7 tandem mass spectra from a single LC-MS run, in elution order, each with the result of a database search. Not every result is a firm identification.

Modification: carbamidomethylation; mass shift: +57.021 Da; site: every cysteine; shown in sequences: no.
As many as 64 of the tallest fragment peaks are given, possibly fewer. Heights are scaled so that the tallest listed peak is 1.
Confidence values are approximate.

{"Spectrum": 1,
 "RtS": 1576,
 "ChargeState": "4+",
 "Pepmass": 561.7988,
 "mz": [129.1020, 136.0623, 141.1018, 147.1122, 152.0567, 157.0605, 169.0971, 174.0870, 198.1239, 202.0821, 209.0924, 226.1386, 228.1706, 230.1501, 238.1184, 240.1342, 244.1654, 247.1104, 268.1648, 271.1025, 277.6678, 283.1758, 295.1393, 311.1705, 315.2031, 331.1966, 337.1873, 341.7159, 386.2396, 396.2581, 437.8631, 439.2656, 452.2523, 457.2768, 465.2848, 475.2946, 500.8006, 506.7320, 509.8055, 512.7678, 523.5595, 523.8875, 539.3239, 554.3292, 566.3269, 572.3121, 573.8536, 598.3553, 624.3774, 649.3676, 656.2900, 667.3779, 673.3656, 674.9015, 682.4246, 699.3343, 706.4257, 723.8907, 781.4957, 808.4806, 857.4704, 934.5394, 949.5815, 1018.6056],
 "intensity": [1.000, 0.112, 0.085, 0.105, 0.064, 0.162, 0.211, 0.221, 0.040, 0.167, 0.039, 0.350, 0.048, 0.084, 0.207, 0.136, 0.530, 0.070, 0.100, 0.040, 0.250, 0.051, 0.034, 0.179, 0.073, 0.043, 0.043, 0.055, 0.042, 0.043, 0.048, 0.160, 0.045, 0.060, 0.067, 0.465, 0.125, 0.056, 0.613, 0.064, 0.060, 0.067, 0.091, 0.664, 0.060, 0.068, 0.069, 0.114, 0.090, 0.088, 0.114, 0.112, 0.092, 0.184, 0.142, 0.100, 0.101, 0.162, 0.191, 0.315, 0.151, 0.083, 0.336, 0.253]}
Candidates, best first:
#1 NSSNKPAVTTKS[Phospho]PAVKPAAAPK, 0.99
Molecular formula: C94H163N28O33P
Intensity explained: 73%
Species: Homo sapiens
Precursor neutral mass: 2243.166 Da
Peak labels: 147.11 is y1 | 244.17 is y2 | 315.20 is y3 | 386.24 is y4 | 457.28 is y5 | 554.33 is y6 | 277.67 is y6²⁺ | 682.42 is y7 | 341.72 is y7²⁺ | 781.50 is y8 | 949.58 is y10 | 475.29 is y10²⁺ | 673.37 is y13²⁺ | 723.89 is y14²⁺ | 857.47 is y17²⁺ | 202.08 is b2 | 129.10 is y1-H2O | 1018.61 is y11-H3PO4 | 509.81 is y11-H3PO4²⁺ | 573.85 is y12-H3PO4²⁺ | 624.38 is y13-H3PO4²⁺ | 674.90 is y14-H3PO4²⁺ | 808.48 is y17-H3PO4²⁺ | 271.10 is b3-H2O | 174.09 is a2 | 141.10 is internal-PA-CO | 169.10 is internal-PA | 228.17 is internal-VK | 230.15 is internal-TK | 240.13 is internal-PAA | 268.16 is internal-PAV | 311.17 is internal-PAAA | 331.20 is internal-TTK | 396.26 is internal-KPAV | 598.36 is internal-PAVTTK

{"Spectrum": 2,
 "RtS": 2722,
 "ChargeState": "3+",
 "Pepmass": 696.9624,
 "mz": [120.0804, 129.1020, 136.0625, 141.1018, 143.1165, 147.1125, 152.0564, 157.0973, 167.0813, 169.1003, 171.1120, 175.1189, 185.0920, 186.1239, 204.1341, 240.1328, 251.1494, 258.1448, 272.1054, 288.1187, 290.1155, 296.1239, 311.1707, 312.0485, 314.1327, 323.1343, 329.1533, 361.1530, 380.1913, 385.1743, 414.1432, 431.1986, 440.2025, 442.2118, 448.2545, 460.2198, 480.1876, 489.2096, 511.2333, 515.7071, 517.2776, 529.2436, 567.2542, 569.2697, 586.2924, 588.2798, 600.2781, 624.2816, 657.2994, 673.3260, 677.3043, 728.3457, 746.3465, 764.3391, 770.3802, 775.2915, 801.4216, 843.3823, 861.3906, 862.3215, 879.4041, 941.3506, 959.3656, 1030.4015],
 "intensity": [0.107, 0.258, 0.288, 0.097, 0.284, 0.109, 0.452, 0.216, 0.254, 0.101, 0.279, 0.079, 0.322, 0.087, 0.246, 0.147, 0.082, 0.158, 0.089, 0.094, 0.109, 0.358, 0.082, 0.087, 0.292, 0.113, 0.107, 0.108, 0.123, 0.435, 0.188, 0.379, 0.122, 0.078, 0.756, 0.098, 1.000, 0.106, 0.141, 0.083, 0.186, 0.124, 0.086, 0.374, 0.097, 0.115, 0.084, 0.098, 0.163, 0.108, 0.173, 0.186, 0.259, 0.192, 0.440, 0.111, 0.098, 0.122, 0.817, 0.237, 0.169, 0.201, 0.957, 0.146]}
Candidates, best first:
#1 VASMAQSAPSEAPSCS[Phospho]PFGK, 0.99
Molecular formula: C84H134N23O33PS2
Intensity explained: 72%
Species: Homo sapiens
Precursor neutral mass: 2087.865 Da
Peak labels: 147.11 is y1 | 204.13 is y2 | 448.25 is y4 | 775.29 is y6 | 862.32 is y7 | 959.37 is y8 | 480.19 is y8²⁺ | 1030.40 is y9 | 515.71 is y9²⁺ | 171.11 is b2 | 258.14 is b3 | 460.22 is b5 | 588.28 is b6 | 746.35 is b8 | 129.10 is y1-H2O | 186.12 is y2-H2O | 517.28 is y5-H3PO4 | 677.30 is y6-H3PO4 | 764.34 is y7-H3PO4 | 861.39 is y8-H3PO4 | 941.35 is y8-H2O | 431.20 is y8-H3PO4²⁺ | 240.13 is b3-H2O | 442.21 is b5-H2O | 657.30 is b7-H2O | 728.35 is b8-H2O | 143.12 is a2 | 157.10 is internal-PS-CO | 167.08 is internal-PS-H2O | 185.09 is internal-PS | 272.11 is internal-ASM-H2O | 288.12 is internal-SEA | 290.12 is internal-ASM | 296.12 is internal-PSE-H2O | 314.13 is internal-PSE | 361.15 is internal-ASMA | 385.17 is internal-APSE | 120.08 is imm F

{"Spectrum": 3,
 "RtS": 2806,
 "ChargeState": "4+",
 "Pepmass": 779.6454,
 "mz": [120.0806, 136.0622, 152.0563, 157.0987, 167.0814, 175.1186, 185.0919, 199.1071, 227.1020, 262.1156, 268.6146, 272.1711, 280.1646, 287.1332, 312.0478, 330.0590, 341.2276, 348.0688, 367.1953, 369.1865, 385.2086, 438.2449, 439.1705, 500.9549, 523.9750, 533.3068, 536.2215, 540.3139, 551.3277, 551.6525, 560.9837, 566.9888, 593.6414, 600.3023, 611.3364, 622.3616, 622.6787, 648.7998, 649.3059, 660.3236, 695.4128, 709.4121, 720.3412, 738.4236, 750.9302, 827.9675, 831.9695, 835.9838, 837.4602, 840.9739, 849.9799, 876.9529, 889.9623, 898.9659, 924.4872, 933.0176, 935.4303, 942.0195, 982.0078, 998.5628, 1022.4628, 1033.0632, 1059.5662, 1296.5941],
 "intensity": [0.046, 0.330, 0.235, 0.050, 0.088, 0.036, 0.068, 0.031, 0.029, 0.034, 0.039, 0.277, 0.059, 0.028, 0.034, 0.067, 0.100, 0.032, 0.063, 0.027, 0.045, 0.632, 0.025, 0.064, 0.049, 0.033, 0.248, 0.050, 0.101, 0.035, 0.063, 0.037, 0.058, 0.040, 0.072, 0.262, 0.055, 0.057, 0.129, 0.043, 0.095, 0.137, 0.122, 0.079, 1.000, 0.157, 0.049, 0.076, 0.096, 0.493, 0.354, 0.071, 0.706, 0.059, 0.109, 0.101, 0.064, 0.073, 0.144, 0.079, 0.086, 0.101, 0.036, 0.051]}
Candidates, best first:
#1 ALRPPHGPPRPGALT[Phospho]PTPSLSSQALPS[Phospho]PR, 0.95
Molecular formula: C131H217N41O43P2
Intensity explained: 66%
Species: Homo sapiens
Precursor neutral mass: 3114.552 Da
Peak labels: 175.12 is y1 | 272.17 is y2 | 439.17 is y3 | 536.22 is y4 | 268.61 is y4²⁺ | 649.31 is y5 | 720.34 is y6 | 935.43 is y8 | 1022.46 is y9 | 660.32 is y12²⁺ | 341.23 is b3 | 540.31 is b10²⁺ | 709.41 is b14²⁺ | 898.97 is b17²⁺ | 438.24 is y4-H3PO4 | 551.33 is y5-H3PO4 | 622.36 is y6-H3PO4 | 837.46 is y8-H3PO4 | 924.49 is y9-H3PO4 | 611.34 is y12-H3PO4²⁺ | 750.93 is b15-H3PO4²⁺ | 849.98 is b17-H3PO4²⁺ | 889.96 is b17-H2O²⁺ | 942.02 is b19-H3PO4²⁺ | 982.01 is b19-H2O²⁺ | 998.56 is b20-H3PO4²⁺ | 157.10 is internal-PS-CO | 167.08 is internal-PS-H2O | 185.09 is internal-PS | 199.11 is internal-PT | 287.13 is internal-SQA | 385.21 is internal-PSLS

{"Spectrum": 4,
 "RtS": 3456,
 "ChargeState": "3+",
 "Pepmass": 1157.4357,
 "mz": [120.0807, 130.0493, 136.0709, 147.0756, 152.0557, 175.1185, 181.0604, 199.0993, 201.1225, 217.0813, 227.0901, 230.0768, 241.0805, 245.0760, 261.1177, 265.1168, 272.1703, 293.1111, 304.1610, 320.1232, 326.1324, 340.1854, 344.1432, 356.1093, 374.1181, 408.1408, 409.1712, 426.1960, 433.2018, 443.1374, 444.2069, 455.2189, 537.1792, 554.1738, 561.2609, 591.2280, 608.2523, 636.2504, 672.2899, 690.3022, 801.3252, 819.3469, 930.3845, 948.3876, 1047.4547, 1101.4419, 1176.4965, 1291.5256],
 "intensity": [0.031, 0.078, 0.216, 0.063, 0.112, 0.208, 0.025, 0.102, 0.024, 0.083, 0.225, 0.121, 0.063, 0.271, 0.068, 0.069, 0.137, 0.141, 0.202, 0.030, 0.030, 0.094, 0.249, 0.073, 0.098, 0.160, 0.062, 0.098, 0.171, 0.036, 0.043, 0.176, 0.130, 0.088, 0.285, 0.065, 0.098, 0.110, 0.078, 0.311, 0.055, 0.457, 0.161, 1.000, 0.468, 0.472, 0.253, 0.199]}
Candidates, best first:
#1 YEDEVFGDSEPELDEES[Phospho]EDEVEEEQEER, 0.95
Molecular formula: C139H201N32O70P
Intensity explained: 76%
Species: Homo sapiens
Precursor neutral mass: 3469.285 Da
Peak labels: 175.12 is y1 | 304.16 is y2 | 433.20 is y3 | 561.26 is y4 | 690.30 is y5 | 819.35 is y6 | 948.39 is y7 | 1047.45 is y8 | 1176.50 is y9 | 1291.53 is y10 | 293.11 is b2 | 408.14 is b3 | 537.18 is b4 | 636.25 is b5 | 672.29 is y5-H2O | 930.38 is y7-H2O | 1101.44 is y18-H3PO4²⁺ | 265.12 is a2 | 608.25 is a5 | 217.08 is internal-SE | 245.08 is internal-ED | 320.12 is internal-FGD | 326.13 is internal-DEV-H2O | 340.19 is internal-PEL | 344.14 is internal-DEV | 356.11 is internal-EDE-H2O | 374.12 is internal-EDE | 120.08 is imm F

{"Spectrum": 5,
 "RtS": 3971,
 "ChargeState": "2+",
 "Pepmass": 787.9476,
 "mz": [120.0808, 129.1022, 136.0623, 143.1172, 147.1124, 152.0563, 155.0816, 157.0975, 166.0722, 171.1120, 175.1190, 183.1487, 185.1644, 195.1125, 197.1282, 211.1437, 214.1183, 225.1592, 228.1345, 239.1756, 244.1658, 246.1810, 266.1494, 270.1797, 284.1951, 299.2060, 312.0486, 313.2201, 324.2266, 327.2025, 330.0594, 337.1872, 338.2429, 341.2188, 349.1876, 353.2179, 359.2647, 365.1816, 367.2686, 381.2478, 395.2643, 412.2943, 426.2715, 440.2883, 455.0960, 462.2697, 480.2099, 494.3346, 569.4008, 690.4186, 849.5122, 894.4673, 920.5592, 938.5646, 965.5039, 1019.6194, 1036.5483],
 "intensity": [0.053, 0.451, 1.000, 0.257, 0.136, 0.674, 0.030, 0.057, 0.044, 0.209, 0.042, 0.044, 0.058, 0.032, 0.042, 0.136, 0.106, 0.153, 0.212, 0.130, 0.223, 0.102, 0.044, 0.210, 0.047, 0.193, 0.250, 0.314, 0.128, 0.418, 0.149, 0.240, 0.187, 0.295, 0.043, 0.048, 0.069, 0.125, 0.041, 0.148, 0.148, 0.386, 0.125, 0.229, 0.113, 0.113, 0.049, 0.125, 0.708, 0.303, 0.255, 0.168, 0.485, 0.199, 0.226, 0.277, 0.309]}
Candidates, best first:
#1 VGIGLVAAASS[Phospho]PLLVK, 0.80
#2 VGIGLVAAAS[Phospho]SPLLVK, 0.15
Species: Homo sapiens
Precursor neutral mass: 1573.881 Da
Peak labels (best match): 147.11 is y1 | 246.18 is y2 | 359.26 is y3 | 569.40 is y5 | 894.47 is y8 | 965.50 is y9 | 1036.55 is y10 | 157.10 is b2 | 270.18 is b3 | 327.20 is b4 | 440.29 is b5 | 938.56 is y10-H3PO4 | 129.10 is a2 | 299.21 is a4 | 412.29 is a5 | 214.12 is internal-AAA | 228.13 is internal-GIG | 284.20 is internal-IGL | 324.23 is internal-PLL | 341.22 is internal-GIGL

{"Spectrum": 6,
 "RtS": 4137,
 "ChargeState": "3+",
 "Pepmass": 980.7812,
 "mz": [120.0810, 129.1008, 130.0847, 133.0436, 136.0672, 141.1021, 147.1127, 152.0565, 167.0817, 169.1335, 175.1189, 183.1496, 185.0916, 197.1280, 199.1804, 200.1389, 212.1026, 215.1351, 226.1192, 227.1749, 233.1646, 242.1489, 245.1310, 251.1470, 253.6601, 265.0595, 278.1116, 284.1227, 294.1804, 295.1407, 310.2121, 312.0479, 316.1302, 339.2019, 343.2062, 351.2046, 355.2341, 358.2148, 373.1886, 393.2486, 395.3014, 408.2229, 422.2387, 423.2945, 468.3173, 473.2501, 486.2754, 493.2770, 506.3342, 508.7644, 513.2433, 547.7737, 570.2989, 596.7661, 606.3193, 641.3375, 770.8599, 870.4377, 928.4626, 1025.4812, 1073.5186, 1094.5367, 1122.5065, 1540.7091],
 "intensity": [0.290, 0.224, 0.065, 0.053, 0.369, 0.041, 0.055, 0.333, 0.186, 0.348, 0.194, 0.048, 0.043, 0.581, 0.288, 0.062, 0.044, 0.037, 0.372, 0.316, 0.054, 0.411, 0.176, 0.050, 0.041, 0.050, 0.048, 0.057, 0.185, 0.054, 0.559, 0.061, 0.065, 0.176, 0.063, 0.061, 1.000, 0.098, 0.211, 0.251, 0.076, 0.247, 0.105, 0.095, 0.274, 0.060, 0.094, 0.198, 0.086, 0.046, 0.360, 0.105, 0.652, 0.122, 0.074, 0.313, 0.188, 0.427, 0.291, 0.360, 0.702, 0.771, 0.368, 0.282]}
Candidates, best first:
#1 ILQLMPQLS[Phospho]PTPSMMPS[Phospho]PNSHAAGFK, 0.60
#2 ILQLMPQLSPT[Phospho]PSMMPS[Phospho]PNSHAAGFK, 0.25
Species: Homo sapiens
Precursor neutral mass: 2939.322 Da
Peak labels (best match): 147.11 is y1 | 294.18 is y2 | 351.20 is y3 | 422.24 is y4 | 493.28 is y5 | 928.46 is y9 | 596.77 is y11²⁺ | 227.17 is b2 | 355.23 is b3 | 468.32 is b4 | 129.10 is y1-H2O | 130.08 is y1-NH3 | 1094.54 is y11-H3PO4 | 547.77 is y11-H3PO4²⁺ | 1540.71 is y15-H3PO4 | 770.86 is y15-H3PO4²⁺ | 1122.51 is y21-H3PO4²⁺ | 199.18 is a2 | 316.13 is internal-PSM | 339.20 is internal-PQL | 373.19 is internal-QLM | 486.28 is internal-LQLM | 120.08 is imm F

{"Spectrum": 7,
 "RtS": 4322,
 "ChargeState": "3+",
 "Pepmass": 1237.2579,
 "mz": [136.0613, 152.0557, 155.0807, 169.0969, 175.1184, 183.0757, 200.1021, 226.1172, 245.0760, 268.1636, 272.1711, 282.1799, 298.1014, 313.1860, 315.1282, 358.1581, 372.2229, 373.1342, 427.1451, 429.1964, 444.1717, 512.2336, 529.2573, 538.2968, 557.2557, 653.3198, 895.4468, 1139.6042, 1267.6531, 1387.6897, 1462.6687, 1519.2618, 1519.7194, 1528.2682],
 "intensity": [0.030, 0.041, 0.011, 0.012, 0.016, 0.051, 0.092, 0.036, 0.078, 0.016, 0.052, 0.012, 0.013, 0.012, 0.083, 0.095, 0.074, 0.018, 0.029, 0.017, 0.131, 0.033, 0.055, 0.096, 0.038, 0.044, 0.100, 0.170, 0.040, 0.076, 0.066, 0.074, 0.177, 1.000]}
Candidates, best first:
#1 AQDEIPALSVSRPQTGLS[Phospho]FLGPEPEDLEDLYSR, 0.50
#2 AQDEIPALSVSRPQT[Phospho]GLSFLGPEPEDLEDLYSR, 0.25
#3 AQDEIPALSVS[Phospho]RPQTGLSFLGPEPEDLEDLYSR, 0.05
#4 AQDEIPALS[Phospho]VSRPQTGLSFLGPEPEDLEDLYSR, 0.05
Species: Homo sapiens
Precursor neutral mass: 3708.752 Da
Peak labels (best match): 175.12 is y1 | 538.30 is y4 | 653.32 is y5 | 895.45 is y7 | 1462.67 is y12 | 200.10 is b2 | 315.13 is b3 | 444.17 is b4 | 557.26 is b5 | 1267.65 is b12 | 1387.69 is y25-H3PO4²⁺ | 1528.27 is y28-H3PO4²⁺ | 183.08 is b2-NH3 | 298.10 is b3-NH3 | 427.15 is b4-NH3 | 529.26 is a5 | 155.08 is internal-GP | 169.10 is internal-PA | 226.12 is internal-PQ | 245.08 is internal-DE | 268.16 is internal-LGP | 282.18 is internal-IPA | 358.16 is internal-DEI | 373.13 is internal-QDE

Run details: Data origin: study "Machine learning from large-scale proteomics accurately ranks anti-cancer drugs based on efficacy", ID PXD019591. Sample organism: Homo sapiens. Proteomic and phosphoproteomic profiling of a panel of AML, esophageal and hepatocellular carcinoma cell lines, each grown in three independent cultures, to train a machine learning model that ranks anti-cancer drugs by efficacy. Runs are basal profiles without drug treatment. Sample conditions: material: cancer cell line. Protease for the digest: trypsin. Data were collected on Q Exactive Plus.